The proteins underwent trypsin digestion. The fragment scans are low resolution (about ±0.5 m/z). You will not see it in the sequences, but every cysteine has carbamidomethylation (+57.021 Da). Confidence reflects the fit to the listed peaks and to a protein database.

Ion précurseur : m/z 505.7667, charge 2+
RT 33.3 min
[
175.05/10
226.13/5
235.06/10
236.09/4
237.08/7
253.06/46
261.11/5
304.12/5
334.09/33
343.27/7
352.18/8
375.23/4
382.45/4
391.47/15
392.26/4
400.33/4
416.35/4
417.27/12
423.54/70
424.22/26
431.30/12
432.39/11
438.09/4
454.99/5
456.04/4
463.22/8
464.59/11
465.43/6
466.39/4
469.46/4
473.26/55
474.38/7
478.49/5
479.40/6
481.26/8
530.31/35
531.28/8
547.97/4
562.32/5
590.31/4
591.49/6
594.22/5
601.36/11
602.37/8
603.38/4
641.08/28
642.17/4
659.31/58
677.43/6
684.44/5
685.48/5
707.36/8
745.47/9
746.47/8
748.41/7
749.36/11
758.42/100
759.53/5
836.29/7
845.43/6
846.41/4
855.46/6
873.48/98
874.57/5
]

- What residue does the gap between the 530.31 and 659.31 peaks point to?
  With a residue mass of 129.04, glutamate (E) matches the gap of 129.00.

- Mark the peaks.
  175.05: y(1) | 235.06: b(2)-H2O | 253.06: b(2) | 304.12: y(2) | 334.09: b(3)-H2O | 352.18: b(3) | 417.27: y(3) | 463.22: b(4)-H2O | 481.26: b(4) | 530.31: y(4) | 531.28: y(4) iso1 | 594.22: b(5) | 659.31: y(5) | 707.36: b(6) | 758.42: y(6) | 759.53: y(6) iso1 | 855.46: y(7)-H2O | 873.48: y(7) | 874.57: y(7) iso1

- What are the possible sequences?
    HDVELLER	secure, 99%

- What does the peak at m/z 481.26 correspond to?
  That peak, m/z 481.26, is b(4): the first 4 residues (HDVE), charge 1+.

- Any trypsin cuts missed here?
  Count: 0.

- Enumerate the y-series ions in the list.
  y1, y2, y3, y4, y5, y6 and y7.

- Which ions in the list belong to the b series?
  b2, b3, b4, b5 and b6.